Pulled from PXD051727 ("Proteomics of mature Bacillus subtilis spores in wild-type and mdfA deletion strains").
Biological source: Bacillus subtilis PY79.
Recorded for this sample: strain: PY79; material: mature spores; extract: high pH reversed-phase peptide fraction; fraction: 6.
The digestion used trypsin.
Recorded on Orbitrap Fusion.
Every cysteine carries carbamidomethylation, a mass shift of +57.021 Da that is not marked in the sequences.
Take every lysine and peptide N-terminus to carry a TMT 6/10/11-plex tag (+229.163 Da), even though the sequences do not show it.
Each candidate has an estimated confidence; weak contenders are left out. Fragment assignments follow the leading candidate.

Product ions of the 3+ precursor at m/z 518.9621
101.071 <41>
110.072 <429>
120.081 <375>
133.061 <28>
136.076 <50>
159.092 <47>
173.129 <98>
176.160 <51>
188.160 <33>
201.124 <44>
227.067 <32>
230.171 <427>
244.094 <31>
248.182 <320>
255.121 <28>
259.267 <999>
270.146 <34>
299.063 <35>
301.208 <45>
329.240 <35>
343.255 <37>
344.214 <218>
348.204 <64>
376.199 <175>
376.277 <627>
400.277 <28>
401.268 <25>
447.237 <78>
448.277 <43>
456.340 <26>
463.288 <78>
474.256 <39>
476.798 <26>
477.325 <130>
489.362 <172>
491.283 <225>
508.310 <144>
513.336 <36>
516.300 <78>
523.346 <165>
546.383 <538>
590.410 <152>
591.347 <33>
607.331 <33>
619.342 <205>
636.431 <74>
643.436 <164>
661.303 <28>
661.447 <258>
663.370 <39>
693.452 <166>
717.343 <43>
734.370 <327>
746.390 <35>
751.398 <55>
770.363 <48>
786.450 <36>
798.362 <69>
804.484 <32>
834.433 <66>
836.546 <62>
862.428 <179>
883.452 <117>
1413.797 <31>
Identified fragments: 376.28 y1 +K, 489.36 y2 +L, 546.38 y3 +G, 693.45 y4 +F, 344.21 b1 +N, 491.28 b2 +F, 619.34 b3 +Q, 734.37 b4 +D, 862.43 b5 +Q, 804.48 y5-NH3, 474.26 b2-NH3, 717.34 b4-NH3, 463.29 a2, 591.35 a3, 834.43 a5, 101.07 Q immonium, 120.08 F immonium, 230.17 whole tag
Peptide call: NFQDQFGLK [99%]
Calculated monoisotopic mass: 1553.8608 Da; Intensity explained: 45%; Bonds covered: 8 of 8; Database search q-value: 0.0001; Protein match: Spore cortex-lytic enzyme (sleB, P50739); Location: 75-83; Taxon: Bacillus subtilis; Measured neutral mass: 1553.864 Da